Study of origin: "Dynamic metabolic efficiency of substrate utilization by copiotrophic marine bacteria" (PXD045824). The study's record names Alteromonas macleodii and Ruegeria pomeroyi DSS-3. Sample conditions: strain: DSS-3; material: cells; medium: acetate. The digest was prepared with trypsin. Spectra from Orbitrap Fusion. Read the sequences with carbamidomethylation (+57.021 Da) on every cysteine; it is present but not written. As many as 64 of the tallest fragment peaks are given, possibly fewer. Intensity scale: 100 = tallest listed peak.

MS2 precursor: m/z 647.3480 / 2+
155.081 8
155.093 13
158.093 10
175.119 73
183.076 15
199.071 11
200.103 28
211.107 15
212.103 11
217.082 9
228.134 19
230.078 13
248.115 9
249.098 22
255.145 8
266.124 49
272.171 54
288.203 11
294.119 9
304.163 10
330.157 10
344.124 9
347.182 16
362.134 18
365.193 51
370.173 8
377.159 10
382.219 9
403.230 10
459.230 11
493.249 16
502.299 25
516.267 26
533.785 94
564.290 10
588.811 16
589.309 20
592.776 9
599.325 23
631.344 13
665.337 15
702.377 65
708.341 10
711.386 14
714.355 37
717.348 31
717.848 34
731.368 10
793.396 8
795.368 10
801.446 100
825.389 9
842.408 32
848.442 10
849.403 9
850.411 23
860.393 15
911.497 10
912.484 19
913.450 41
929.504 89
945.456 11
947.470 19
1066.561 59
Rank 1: VQHQVAEVVER (confident)
Error: -1.7 ppm
Cleavages seen: 9 of 10
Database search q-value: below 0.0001
Taxon: Ruegeria pomeroyi
Measured neutral mass: 1292.681 Da
Order not fixed by the main ion series: V1-Q2
Peak identities:
* 158.093 = y1-NH3
* 175.119 = y1
* 211.107 = b2-NH3
* 228.134 = b2
* 266.124 = QH internal
* 304.163 = y2
* 347.182 = b3-H2O
* 365.193 = b3
* 403.230 = y3
* 493.249 = b4
* 502.299 = y4
* 533.785 = y9^2+
* 588.811 = y10-H2O^2+
* 589.309 = y10-H2O^2+ iso1
* 631.344 = y5
* 702.377 = y6
* 801.446 = y7
* 911.497 = y8-H2O
* 912.484 = y8-NH3
* 929.504 = y8
* 1066.561 = y9
Further peaks fit a co-eluting peptide: ESYAQDNNVPR, charge 2, m/z 646.79; its peaks: b2 217.082, y2 272.171, y5 599.325, y6 714.355, y7 842.408, y8 913.450